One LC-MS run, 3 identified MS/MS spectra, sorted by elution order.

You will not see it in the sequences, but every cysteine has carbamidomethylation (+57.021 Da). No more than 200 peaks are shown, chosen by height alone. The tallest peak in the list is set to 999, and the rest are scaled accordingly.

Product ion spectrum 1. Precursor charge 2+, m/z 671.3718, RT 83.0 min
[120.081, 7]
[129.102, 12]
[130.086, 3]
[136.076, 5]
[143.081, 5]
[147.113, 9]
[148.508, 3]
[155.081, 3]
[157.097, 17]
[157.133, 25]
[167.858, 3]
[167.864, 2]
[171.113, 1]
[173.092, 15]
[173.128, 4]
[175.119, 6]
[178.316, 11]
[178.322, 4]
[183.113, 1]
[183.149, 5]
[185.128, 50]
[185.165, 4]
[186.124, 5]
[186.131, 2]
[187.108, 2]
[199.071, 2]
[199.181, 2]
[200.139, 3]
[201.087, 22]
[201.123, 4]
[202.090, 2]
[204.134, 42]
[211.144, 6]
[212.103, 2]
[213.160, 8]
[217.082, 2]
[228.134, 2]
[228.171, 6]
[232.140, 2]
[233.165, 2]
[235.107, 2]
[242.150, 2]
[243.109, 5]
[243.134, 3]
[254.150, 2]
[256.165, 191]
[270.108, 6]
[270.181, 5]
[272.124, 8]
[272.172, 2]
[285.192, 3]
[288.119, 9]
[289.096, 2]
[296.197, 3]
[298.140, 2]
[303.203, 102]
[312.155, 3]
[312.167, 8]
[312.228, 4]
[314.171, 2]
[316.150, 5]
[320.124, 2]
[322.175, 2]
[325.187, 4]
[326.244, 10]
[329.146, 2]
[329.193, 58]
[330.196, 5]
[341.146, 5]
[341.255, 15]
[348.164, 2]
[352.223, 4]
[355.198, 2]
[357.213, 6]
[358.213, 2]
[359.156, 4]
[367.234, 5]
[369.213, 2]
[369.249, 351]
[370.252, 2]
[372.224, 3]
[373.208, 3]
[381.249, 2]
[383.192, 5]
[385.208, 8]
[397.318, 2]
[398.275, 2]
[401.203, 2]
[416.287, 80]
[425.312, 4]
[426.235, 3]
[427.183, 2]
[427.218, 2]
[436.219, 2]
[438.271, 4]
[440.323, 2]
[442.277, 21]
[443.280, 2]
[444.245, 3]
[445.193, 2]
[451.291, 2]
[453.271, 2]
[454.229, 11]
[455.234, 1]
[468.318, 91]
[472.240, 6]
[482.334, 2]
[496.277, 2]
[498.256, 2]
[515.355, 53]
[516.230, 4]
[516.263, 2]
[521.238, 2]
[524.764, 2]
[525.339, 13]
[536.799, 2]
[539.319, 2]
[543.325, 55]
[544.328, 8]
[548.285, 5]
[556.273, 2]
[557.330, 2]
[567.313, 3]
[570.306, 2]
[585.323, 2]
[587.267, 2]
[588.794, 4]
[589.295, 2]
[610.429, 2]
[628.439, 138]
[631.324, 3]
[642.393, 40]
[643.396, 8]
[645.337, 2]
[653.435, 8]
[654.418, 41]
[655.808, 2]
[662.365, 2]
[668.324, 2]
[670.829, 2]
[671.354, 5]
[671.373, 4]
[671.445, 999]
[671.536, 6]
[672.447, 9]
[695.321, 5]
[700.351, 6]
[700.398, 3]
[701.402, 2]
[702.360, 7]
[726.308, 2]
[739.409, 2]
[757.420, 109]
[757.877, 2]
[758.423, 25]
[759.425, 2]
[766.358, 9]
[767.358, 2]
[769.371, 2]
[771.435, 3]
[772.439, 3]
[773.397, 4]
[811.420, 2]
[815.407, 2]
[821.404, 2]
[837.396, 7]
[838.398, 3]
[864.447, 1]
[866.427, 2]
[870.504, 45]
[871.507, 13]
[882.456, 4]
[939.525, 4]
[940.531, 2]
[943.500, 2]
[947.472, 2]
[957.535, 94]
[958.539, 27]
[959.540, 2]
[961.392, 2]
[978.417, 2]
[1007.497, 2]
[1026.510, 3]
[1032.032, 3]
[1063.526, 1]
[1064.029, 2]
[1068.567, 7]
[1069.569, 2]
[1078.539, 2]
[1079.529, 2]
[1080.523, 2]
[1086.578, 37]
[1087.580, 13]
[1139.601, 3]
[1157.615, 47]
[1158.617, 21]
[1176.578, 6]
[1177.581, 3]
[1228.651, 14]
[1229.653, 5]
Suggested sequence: LAAESIDVTLPGR (confidence 99%)
Elemental formula: C58H100N16O20 | Calculated monoisotopic mass: 1340.7300 Da | Bond coverage: 12 of 12 | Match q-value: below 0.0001
Peak assignments: 175.12 y1 | 232.14 y2 | 329.19 y3 | 442.28 y4 | 543.33 y5 | 642.39 y6 | 757.42 y7 | 870.50 y8 | 957.54 y9 | 1086.58 y10 | 1157.62 y11 | 1228.65 y12 | 185.13 b2 | 256.17 b3 | 385.21 b4 | 472.24 b5 | 585.32 b6 | 700.35 b7 | 312.17 y3-NH3 | 739.41 y7-H2O | 939.53 y9-H2O | 1068.57 y10-H2O | 1139.60 y11-H2O | 570.31 y11-H2O^2 | 454.23 b5-H2O | 567.31 b6-H2O | 882.46 b9-H2O | 157.13 a2 | 228.17 a3 | 357.21 a4 | 444.25 a5 | 557.33 a6 | 662.37 parent-H2O^2 | 671.37 parent^2 | 143.08 internal AA | 155.08 internal PG | 173.13 internal SI-CO | 183.11 internal SI-H2O | 183.15 internal LP-CO | 199.07 internal ES-H2O | 201.12 internal SI | 211.14 internal LP | 217.08 internal ES | 270.11 internal AES-H2O | 272.12 internal AAE | 288.12 internal AES | 298.14 internal SID-H2O | 316.15 internal SID | 359.16 internal AAES | 369.21 internal TLPG | 401.20 internal AESI | 445.19 internal ESID | 186.13 b2 isotope | 330.20 y3 isotope | 358.21 a4 isotope | 443.28 y4 isotope | 455.23 b5-H2O isotope | 544.33 y5 isotope | 643.40 y6 isotope | 758.42 y7 isotope | 759.43 y7 2nd isotope | 871.51 y8 isotope | 940.53 y9-H2O isotope | 958.54 y9 isotope | 959.54 y9 2nd isotope | 1069.57 y10-H2O isotope | 1087.58 y10 isotope | 1158.62 y11 isotope | 1229.65 y12 isotope
Likely co-fragmented peptide: AEQNLPIFIHSHDTAGLAAM(+15.99)CQLK (4+, m/z 671.09): 147.11 y1 | 201.09 b2 | 329.15 b3 | 548.29 y4 | 556.27 b5 | 695.32 y5 | 766.36 y6 | 837.40 y7 | 1007.50 y9 | 1078.54 y10

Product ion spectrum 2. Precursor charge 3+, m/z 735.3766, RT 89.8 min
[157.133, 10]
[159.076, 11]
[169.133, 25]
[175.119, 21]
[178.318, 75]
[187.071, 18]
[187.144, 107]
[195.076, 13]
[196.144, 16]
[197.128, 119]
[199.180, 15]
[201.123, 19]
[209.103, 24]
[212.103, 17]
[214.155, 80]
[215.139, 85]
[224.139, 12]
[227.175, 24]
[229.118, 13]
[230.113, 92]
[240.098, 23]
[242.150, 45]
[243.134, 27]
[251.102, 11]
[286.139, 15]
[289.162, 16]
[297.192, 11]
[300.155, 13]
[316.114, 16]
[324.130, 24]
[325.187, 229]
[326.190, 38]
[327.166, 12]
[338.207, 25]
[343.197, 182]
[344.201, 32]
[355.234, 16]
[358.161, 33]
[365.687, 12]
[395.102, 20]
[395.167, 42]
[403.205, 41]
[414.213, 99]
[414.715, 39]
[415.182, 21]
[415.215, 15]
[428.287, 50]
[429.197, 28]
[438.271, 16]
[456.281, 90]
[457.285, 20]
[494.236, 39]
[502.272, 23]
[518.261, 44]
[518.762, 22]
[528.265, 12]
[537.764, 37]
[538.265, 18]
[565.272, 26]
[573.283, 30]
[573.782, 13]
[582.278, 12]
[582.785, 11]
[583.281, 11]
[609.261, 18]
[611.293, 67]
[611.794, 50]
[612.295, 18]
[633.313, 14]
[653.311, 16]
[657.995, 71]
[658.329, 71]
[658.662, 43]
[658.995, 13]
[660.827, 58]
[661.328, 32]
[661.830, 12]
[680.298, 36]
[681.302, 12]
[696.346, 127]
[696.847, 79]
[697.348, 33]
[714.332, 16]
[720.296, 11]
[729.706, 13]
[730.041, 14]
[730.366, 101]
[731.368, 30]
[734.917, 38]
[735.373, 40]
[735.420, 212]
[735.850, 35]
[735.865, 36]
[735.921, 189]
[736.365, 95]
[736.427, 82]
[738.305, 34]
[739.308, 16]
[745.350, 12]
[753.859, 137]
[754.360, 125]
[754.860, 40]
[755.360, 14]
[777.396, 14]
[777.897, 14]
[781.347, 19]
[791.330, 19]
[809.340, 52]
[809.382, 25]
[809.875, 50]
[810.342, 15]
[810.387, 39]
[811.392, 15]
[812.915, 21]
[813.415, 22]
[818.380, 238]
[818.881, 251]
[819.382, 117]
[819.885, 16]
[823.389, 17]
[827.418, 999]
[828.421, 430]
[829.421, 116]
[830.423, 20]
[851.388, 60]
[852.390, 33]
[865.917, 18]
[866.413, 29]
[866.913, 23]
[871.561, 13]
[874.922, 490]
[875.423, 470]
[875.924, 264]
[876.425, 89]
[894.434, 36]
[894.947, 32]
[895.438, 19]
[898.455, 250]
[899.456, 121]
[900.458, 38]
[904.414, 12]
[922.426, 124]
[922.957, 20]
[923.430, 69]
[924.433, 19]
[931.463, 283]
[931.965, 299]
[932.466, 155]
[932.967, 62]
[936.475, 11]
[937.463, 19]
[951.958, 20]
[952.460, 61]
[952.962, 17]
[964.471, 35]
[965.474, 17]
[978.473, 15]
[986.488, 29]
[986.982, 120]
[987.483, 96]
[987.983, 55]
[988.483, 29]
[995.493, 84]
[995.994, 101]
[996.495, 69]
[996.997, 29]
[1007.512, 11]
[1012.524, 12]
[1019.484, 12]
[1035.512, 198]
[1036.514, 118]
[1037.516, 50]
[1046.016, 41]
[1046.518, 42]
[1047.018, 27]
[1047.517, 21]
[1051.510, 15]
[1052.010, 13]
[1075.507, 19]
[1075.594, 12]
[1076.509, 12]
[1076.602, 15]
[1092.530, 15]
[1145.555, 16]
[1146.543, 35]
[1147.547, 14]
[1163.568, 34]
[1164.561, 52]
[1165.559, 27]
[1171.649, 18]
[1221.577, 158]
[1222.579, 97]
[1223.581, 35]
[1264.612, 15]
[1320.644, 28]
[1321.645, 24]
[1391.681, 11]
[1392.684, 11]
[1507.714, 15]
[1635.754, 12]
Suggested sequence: LTQILEDAVGEHAPPMVNNR (confidence 99%)
Elemental formula: C94H154N28O31S | Calculated monoisotopic mass: 2203.1056 Da | Bond coverage: 19 of 19 | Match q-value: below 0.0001
Peak assignments: 175.12 y1 | 289.16 y2 | 403.21 y3 | 502.27 y4 | 633.31 y5 | 730.37 y6 | 365.69 y6^2 | 827.42 y7 | 414.21 y7^2 | 898.46 y8 | 1035.51 y9 | 518.26 y9^2 | 1164.56 y10 | 1221.58 y11 | 611.29 y11^2 | 1320.64 y12 | 660.83 y12^2 | 1391.68 y13 | 696.35 y13^2 | 753.86 y14^2 | 1635.75 y15 | 818.38 y15^2 | 874.92 y16^2 | 931.46 y17^2 | 995.49 y18^2 | 1046.02 y19^2 | 215.14 b2 | 343.20 b3 | 456.28 b4 | 810.39 y7-NH3 | 1146.54 y10-H2O | 745.35 y14-NH3^2 | 809.38 y15-H2O^2 | 865.92 y16-H2O^2 | 866.41 y16-NH3^2 | 922.96 y17-NH3^2 | 986.49 y18-H2O^2 | 986.98 y18-NH3^2 | 197.13 b2-H2O | 325.19 b3-H2O | 438.27 b4-H2O | 777.40 b15-H2O^2 | 187.14 a2 | 428.29 a4 | 729.71 parent-NH3^3 | 735.37 parent^3 | 159.08 internal DA-CO | 187.07 internal DA | 199.18 internal IL-CO | 209.10 internal HA | 212.10 internal TQ-H2O | 214.16 internal QI-CO | 227.18 internal IL | 230.11 internal TQ | 242.15 internal QI | 243.13 internal LE | 286.14 internal DAV | 316.11 internal EDA | 324.13 internal GEH | 355.23 internal QIL | 358.16 internal LED | 395.17 internal GEHA | 415.18 internal EDAV | 429.20 internal LEDA | 653.31 internal PPMVNN | 326.19 b3-H2O isotope | 344.20 b3 isotope | 414.72 y7^2 isotope | 415.22 y7^2 2nd isotope | 457.29 b4 isotope | 518.76 y9^2 isotope | 611.79 y11^2 isotope | 612.30 y11^2 2nd isotope | 661.33 y12^2 isotope | 661.83 y12^2 2nd isotope | 696.85 y13^2 isotope | 697.35 y13^2 2nd isotope | 730.04 parent-NH3^3 isotope | 731.37 y6 isotope | 754.36 y14^2 isotope | 754.86 y14^2 2nd isotope | 755.36 y14^2 3rd isotope | 777.90 b15-H2O^2 isotope | 811.39 y7-NH3 isotope | 818.88 y15^2 isotope | 819.38 y15^2 2nd isotope | 819.89 y15^2 3rd isotope | 828.42 y7 isotope | 829.42 y7 2nd isotope | 830.42 y7 3rd isotope | 866.91 y16-NH3^2 isotope | 875.42 y16^2 isotope | 875.92 y16^2 2nd isotope | 876.43 y16^2 3rd isotope | 899.46 y8 isotope | 900.46 y8 2nd isotope | 931.97 y17^2 isotope | 932.47 y17^2 2nd isotope | 932.97 y17^2 3rd isotope | 987.48 y18-NH3^2 isotope | 987.98 y18-NH3^2 2nd isotope | 988.48 y18-NH3^2 3rd isotope | 995.99 y18^2 isotope | 996.50 y18^2 2nd isotope | 997.00 y18^2 3rd isotope | 1036.51 y9 isotope | 1037.52 y9 2nd isotope | 1046.52 y19^2 isotope | 1047.02 y19^2 2nd isotope | 1047.52 y19^2 3rd isotope | 1147.55 y10-H2O isotope | 1165.56 y10 isotope | 1222.58 y11 isotope | 1223.58 y11 2nd isotope | 1321.65 y12 isotope | 1392.68 y13 isotope

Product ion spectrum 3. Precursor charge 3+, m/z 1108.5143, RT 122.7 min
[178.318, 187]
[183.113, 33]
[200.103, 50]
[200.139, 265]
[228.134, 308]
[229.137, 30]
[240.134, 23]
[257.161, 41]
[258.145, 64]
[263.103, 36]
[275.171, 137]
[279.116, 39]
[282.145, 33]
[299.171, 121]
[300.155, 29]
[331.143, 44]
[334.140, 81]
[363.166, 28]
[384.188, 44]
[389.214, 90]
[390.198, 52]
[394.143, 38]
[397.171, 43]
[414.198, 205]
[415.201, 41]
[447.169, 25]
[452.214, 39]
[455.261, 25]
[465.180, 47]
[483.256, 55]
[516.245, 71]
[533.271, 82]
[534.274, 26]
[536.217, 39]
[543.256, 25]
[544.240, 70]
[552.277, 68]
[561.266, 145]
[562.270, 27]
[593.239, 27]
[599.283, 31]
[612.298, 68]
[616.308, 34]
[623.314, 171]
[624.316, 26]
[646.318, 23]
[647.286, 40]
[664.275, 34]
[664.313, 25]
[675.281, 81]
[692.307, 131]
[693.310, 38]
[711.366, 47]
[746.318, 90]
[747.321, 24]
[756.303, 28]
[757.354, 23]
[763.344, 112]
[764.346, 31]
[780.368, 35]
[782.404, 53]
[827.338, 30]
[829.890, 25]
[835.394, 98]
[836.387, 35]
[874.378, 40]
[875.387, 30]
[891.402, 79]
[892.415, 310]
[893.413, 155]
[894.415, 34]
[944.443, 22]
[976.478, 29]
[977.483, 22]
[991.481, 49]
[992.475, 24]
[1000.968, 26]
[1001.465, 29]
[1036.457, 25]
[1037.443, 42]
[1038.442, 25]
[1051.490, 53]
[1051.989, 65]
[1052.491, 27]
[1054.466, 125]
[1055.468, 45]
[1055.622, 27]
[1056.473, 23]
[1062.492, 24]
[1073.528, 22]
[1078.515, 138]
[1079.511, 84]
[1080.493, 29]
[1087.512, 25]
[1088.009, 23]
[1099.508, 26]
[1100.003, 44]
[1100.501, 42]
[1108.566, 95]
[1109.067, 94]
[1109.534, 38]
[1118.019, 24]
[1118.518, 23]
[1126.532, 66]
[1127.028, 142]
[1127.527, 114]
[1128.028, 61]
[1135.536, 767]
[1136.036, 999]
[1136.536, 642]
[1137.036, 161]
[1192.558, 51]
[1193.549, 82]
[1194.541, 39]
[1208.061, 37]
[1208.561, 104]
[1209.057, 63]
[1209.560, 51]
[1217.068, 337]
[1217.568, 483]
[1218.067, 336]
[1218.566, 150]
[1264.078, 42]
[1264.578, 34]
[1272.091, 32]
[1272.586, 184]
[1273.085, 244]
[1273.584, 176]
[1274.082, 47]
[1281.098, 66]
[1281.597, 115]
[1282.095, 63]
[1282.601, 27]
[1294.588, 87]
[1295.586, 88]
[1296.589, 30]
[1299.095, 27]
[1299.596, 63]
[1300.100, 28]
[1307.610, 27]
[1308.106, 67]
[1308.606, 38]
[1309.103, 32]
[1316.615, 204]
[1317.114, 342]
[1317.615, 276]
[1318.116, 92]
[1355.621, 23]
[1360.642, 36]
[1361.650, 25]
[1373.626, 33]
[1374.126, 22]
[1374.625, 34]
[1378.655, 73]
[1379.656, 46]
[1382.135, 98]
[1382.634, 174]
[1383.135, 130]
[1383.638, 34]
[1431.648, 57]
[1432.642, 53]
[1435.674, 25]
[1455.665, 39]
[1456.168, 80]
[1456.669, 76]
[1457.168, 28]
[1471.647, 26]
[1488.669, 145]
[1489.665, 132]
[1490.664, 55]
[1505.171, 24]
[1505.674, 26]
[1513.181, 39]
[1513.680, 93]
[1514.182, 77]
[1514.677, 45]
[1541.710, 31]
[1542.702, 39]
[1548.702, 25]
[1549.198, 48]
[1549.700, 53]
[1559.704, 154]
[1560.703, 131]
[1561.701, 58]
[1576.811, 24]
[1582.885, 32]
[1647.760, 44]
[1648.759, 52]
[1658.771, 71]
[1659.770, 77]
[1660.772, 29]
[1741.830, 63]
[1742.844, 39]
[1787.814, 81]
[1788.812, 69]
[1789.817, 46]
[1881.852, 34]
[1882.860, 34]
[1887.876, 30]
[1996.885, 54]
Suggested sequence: NLADFMAQYPATNVEVAGHTDSVGPDAYNQK (confidence 99%)
Elemental formula: C144H215N39O50S | Calculated monoisotopic mass: 3322.5201 Da | Bond coverage: 25 of 30 | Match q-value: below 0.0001
Peak assignments: 275.17 y2 | 389.21 y3 | 552.28 y4 | 623.31 y5 | 835.39 y7 | 892.42 y8 | 991.48 y9 | 1078.52 y10 | 1193.55 y11 | 1294.59 y12 | 1431.65 y13 | 1488.67 y14 | 1559.70 y15 | 1658.77 y16 | 829.89 y16^2 | 1787.81 y17 | 1000.97 y19^2 | 1051.49 y20^2 | 1135.54 y22^2 | 1217.07 y23^2 | 1281.10 y24^2 | 1316.62 y25^2 | 1382.14 y26^2 | 1455.67 y27^2 | 1513.18 y28^2 | 1548.70 y29^2 | 228.13 b2 | 299.17 b3 | 414.20 b4 | 561.27 b5 | 692.31 b6 | 763.34 b7 | 891.40 b8 | 1054.47 b9 | 257.16 y2-H2O | 258.15 y2-NH3 | 1471.65 y14-NH3 | 1541.71 y15-H2O | 1126.53 y22-H2O^2 | 1127.03 y22-NH3^2 | 1208.56 y23-NH3^2 | 1272.09 y24-H2O^2 | 1272.59 y24-NH3^2 | 1307.61 y25-H2O^2 | 1308.11 y25-NH3^2 | 1373.63 y26-NH3^2 | 282.15 b3-NH3 | 397.17 b4-NH3 | 543.26 b5-H2O | 544.24 b5-NH3 | 675.28 b6-NH3 | 746.32 b7-NH3 | 874.38 b8-NH3 | 1036.46 b9-H2O | 1037.44 b9-NH3 | 1647.76 b15-H2O | 200.14 a2 | 533.27 a5 | 664.31 a6 | 200.10 internal AQ | 263.10 internal DF | 279.12 internal FM | 300.16 internal LAD | 331.14 internal MAQ | 334.14 internal ADF | 363.17 internal AQY | 384.19 internal PATN | 394.14 internal DFM | 465.18 internal ADFM | 483.26 internal PATNV | 612.30 internal PATNVE | 229.14 b2 isotope | 415.20 b4 isotope | 534.27 a5 isotope | 562.27 b5 isotope | 624.32 y5 isotope | 693.31 b6 isotope | 747.32 b7-NH3 isotope | 764.35 b7 isotope | 875.39 b8-NH3 isotope | 893.41 y8 isotope | 894.42 y8 2nd isotope | 1001.47 y19^2 isotope | 1038.44 b9-NH3 isotope | 1051.99 y20^2 isotope | 1052.49 y20^2 2nd isotope | 1055.47 b9 isotope | 1056.47 b9 2nd isotope | 1079.51 y10 isotope | 1127.53 y22-NH3^2 isotope | 1128.03 y22-NH3^2 2nd isotope | 1136.04 y22^2 isotope | 1136.54 y22^2 2nd isotope | 1137.04 y22^2 3rd isotope | 1209.06 y23-NH3^2 isotope | 1209.56 y23-NH3^2 2nd isotope | 1217.57 y23^2 isotope | 1218.07 y23^2 2nd isotope | 1218.57 y23^2 3rd isotope | 1273.09 y24-NH3^2 isotope | 1273.58 y24-NH3^2 2nd isotope | 1274.08 y24-NH3^2 3rd isotope | 1281.60 y24^2 isotope | 1282.10 y24^2 2nd isotope | 1282.60 y24^2 3rd isotope | 1295.59 y12 isotope | 1296.59 y12 2nd isotope | 1308.61 y25-NH3^2 isotope | 1309.10 y25-NH3^2 2nd isotope | 1317.11 y25^2 isotope | 1317.62 y25^2 2nd isotope | 1318.12 y25^2 3rd isotope | 1374.13 y26-NH3^2 isotope | 1374.63 y26-NH3^2 2nd isotope | 1382.63 y26^2 isotope | 1383.14 y26^2 2nd isotope | 1383.64 y26^2 3rd isotope | 1432.64 y13 isotope | 1456.17 y27^2 isotope | 1456.67 y27^2 2nd isotope | 1457.17 y27^2 3rd isotope | 1489.67 y14 isotope | 1490.66 y14 2nd isotope | 1513.68 y28^2 isotope | 1514.18 y28^2 2nd isotope | 1514.68 y28^2 3rd isotope | 1542.70 y15-H2O isotope | 1549.20 y29^2 isotope | 1549.70 y29^2 2nd isotope | 1560.70 y15 isotope | 1561.70 y15 2nd isotope | 1648.76 b15-H2O isotope | 1659.77 y16 isotope | 1660.77 y16 2nd isotope | 1788.81 y17 isotope | 1789.82 y17 2nd isotope

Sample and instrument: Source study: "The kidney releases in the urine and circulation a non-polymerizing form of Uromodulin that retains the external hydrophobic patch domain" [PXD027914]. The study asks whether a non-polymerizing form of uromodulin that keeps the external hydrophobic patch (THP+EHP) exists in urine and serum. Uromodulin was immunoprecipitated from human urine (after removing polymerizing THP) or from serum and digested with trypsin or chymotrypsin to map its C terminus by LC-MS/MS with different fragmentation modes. Recorded for this sample: organism: Homo sapiens; method: Orbitrap Fusion Lumos, trypsin digest, EThcD. Protease for the digest: trypsin. MS2 fragmentation method: HCD.